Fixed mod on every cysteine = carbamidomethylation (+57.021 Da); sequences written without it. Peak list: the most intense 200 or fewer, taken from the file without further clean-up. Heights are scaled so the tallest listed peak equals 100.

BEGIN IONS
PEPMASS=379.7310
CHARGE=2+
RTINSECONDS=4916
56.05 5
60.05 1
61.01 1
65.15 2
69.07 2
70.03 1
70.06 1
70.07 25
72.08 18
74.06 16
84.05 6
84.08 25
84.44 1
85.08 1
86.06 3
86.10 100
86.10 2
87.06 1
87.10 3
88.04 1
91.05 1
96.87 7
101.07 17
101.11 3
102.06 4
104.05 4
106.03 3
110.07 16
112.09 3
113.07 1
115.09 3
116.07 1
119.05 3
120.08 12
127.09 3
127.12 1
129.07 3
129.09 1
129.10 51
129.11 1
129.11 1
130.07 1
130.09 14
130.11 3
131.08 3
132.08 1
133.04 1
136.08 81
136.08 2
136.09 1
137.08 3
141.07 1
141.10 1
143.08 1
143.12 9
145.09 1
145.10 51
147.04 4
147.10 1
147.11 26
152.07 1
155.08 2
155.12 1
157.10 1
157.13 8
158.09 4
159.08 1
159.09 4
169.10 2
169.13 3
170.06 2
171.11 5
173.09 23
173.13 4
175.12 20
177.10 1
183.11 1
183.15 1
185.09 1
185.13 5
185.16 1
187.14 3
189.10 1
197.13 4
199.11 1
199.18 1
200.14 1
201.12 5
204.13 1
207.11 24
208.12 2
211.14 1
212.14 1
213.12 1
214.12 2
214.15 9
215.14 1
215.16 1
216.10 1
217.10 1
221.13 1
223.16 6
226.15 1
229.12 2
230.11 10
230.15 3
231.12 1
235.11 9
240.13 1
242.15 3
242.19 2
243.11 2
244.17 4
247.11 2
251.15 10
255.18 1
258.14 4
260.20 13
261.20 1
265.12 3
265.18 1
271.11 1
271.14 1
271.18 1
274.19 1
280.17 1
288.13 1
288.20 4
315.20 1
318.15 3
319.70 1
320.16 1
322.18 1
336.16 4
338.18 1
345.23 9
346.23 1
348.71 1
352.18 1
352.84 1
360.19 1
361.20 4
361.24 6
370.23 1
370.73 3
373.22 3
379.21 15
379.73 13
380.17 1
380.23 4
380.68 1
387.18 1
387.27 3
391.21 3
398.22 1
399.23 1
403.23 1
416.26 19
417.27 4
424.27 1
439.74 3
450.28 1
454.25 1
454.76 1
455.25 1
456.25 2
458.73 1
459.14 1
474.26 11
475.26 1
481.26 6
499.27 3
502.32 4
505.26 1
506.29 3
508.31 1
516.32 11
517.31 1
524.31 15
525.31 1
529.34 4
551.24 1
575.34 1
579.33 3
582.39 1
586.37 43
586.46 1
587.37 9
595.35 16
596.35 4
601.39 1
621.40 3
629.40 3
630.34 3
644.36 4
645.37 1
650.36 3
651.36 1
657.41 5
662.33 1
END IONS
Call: TAGLAGLR 0.99
Theoretical neutral mass: 757.4446 Da
Neutral mass: 757.447 Da
Stretches of unproven order: none
Fragment annotation: 74.06 [a1] | 86.10 [L/I immonium] | 87.10 [L/I immonium iso1] | 112.09 [R-NH3 immonium] | 129.11 [R immonium] | 145.10 [a2] | 155.08 [b2-H2O] | 158.09 [y1-NH3] | 173.09 [b2] | 175.12 [y1] | 230.11 [b3] | 231.12 [b3 iso1] | 242.15 [internal AGL] | 265.18 [y5++] | 271.18 [y2-NH3] | 288.20 [y2] | 345.23 [y3] | 346.23 [y3 iso1] | 370.73 [precursor-H2O++] | 379.73 [precursor++] | 399.23 [y4-NH3] | 416.26 [y4] | 417.27 [y4 iso1] | 529.34 [y5] | 586.37 [y6] | 587.37 [y6 iso1] | 657.41 [y7]

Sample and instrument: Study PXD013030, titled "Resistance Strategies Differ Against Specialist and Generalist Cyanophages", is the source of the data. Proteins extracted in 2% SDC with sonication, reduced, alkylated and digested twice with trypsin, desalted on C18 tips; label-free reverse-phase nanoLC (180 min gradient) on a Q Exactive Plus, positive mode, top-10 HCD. Recorded for this sample: organism: Synechococcus; treatment: cyanophage infection. Enzyme: trypsin. Fragmentation | HCD.